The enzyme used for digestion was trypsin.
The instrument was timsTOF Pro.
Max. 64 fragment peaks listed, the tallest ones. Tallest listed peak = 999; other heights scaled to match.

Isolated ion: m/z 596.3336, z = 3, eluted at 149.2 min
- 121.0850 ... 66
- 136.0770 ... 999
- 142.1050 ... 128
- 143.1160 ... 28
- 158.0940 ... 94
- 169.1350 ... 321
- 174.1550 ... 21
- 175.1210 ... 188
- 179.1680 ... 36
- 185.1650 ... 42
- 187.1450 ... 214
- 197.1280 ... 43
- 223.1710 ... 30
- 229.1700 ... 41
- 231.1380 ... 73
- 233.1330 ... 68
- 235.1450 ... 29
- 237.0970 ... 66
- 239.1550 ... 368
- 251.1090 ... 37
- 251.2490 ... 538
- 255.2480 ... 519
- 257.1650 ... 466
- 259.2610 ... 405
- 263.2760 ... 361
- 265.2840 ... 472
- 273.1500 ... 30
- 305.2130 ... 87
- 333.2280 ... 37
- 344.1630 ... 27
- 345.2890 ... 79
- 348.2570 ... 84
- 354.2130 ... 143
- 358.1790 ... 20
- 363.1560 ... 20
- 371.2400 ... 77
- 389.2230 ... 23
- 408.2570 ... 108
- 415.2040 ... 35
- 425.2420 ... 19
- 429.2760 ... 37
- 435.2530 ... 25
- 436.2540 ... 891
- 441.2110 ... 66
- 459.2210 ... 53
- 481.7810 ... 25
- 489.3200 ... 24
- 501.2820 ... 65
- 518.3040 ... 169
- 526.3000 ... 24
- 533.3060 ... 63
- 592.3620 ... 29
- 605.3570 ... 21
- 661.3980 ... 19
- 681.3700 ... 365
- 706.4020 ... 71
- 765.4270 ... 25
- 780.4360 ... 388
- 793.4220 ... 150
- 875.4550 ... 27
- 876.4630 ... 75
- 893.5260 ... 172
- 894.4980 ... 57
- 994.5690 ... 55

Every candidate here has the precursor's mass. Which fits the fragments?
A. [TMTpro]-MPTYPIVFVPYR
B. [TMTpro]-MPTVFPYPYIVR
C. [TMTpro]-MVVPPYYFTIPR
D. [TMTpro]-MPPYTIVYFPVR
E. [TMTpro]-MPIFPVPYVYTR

Answer: D

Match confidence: 0.99
Labelled peaks:
136.0770	Imm-Y
158.0940	y1-NH3
169.1350	int(PV-CO)
175.1210	y1
197.1280	int(PV)
305.2130	cleaved tag
354.2130	y3-NH3
371.2400	y3
408.2570	a1
436.2540	b1
459.2210	int(PPYT)
501.2820	y4-NH3
518.3040	y4
533.3060	b2
681.3700	y5
765.4270	a4
780.4360	y6
793.4220	b4
876.4630	b5-H2O
893.5260	y7
994.5690	y8